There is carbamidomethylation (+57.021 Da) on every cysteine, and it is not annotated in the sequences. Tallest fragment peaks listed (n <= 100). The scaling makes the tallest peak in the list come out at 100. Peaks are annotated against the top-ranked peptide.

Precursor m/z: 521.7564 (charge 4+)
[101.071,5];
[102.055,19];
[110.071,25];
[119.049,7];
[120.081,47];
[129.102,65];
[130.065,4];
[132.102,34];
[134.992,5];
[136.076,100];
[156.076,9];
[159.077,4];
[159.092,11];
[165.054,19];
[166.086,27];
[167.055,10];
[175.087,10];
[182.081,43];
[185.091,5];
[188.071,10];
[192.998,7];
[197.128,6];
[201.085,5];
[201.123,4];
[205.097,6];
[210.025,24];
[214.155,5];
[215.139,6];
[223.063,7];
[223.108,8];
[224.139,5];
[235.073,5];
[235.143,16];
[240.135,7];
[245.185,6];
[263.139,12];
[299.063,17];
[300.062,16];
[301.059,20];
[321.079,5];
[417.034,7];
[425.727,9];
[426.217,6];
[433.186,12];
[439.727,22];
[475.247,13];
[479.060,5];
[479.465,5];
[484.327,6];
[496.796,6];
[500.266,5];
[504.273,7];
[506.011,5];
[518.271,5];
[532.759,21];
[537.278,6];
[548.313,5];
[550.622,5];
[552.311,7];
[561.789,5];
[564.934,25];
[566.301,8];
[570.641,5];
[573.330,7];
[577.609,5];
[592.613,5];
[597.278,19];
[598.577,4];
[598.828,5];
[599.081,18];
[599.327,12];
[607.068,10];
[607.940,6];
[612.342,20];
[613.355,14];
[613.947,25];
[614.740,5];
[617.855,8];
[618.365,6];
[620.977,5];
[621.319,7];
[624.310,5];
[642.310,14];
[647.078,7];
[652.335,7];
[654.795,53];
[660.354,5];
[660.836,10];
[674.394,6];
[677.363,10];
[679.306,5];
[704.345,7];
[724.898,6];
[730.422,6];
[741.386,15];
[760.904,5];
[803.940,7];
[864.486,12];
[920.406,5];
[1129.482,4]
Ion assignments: imm. E (102.06), imm. H (110.07), y1 (132.10), y2 (245.19), internal-ERM(ox) (433.19), b7 2+ (439.73), b8 2+ (475.25), b9 2+ (532.76), y4 (548.31), b14 3+ (564.93), b10 2+ (597.28), b5 (612.34), b15 3+ (613.95), b11 2+ (654.80), y5 (677.36), b6 (741.39), b15 2+ (920.41)
Hits:
1. LRNIDEHAN(deam)EDVERM(ox)LL | 99%
Modifications: deamidation on N9 and oxidation on M15
Backbone bonds with an ion: 12 of 16
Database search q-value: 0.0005
Protein: Ras-related protein Rab-10 (RAB10, P61026)
Order taken from the database: L1-D5

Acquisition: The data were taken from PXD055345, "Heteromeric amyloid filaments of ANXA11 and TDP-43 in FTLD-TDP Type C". Sample from Homo sapiens. Experimental condition: material: prefrontal cortex, sarkosyl-insoluble filament extract; clinical group: FTLD-TDP type C; extract: sarkosyl-insoluble, chymotrypsin digest; fraction: 1. For digestion, chymotrypsin was used. Fragmentation was carried out by HCD, with Q Exactive Plus as the instrument.